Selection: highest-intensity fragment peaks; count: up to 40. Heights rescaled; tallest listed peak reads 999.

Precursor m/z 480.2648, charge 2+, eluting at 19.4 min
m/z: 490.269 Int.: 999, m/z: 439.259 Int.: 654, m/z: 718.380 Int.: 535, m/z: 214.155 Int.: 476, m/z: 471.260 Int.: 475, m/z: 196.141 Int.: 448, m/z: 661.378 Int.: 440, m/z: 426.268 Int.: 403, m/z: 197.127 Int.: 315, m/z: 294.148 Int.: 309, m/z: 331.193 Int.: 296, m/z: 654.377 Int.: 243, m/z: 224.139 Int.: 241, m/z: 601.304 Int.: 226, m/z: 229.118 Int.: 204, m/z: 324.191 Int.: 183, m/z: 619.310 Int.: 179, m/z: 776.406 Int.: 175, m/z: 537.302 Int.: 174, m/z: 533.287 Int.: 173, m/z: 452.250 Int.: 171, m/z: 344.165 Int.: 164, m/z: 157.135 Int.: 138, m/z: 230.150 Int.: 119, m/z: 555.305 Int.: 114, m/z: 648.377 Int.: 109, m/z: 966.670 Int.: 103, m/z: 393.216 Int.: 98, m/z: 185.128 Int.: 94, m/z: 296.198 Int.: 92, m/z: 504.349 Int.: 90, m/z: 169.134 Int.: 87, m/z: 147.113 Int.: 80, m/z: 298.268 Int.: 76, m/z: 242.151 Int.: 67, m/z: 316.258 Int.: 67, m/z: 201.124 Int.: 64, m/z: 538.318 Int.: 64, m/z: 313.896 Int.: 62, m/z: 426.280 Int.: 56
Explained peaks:
- 147.11: y1
- 294.15: y2
- 393.22: y3
- 490.27: y4
- 619.31: y5
- 718.38: y6
- 242.15: b2
- 230.15: y2-CH4SO
- 426.27: y4-CH4SO
- 601.30: y5-H2O
- 654.38: y6-CH4SO
- 224.14: b2-H2O
- 324.19: b3-NH3
- 452.25: b4-H2O
- 648.38: b6-H2O
- 214.16: a2
- 471.26: parent-H2O^2+
- 169.13: int PV-CO
- 197.13: int PV
- 201.12: int VE-CO
- 229.12: int VE
- 344.17: int PVM[+15.9949]
Proposed peptide: QIVEPVM[+15.9949]K
Probability: 0.99
Modifications: oxidation on M7
Precursor mass error: -0.7 ppm
Cleavages seen: 6 of 7
Protein: Probable alpha,alpha-trehalose-phosphate synthase [UDP-forming] 7 (TPS7, Q9LMI0)
Position in protein: 677-684
Residues the ladder does not order: Q1-I2

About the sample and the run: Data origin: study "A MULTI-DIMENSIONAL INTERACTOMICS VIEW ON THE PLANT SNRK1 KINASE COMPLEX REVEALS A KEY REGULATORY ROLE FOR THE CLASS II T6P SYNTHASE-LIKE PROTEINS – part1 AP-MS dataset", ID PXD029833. Origin (species): Arabidopsis thaliana. The digesting enzyme was trypsin.